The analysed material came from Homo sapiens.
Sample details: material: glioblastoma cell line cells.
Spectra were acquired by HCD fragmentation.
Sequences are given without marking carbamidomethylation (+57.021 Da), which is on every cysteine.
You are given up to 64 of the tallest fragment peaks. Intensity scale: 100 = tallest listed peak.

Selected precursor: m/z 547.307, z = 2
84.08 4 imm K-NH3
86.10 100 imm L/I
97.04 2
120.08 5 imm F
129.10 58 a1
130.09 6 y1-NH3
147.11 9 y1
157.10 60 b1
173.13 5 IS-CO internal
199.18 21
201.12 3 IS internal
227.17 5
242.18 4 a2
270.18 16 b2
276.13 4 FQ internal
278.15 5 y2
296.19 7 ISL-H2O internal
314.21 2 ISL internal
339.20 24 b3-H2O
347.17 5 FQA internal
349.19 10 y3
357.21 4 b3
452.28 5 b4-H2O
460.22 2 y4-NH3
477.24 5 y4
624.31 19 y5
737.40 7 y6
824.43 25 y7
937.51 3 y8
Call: (carb)-LISLFQAMK
Reliability: 99%
Mods: carbamylation on the N-terminus
Chemical formula: C50H84N12O13S
Matched intensity: 93%
Bonds covered: 8 of 8
Protein: Plectin (PLEC, Q15149)
Residues: 4159-4167
Species: Homo sapiens
Neutral mass: 1092.599 Da
Order taken from the database: none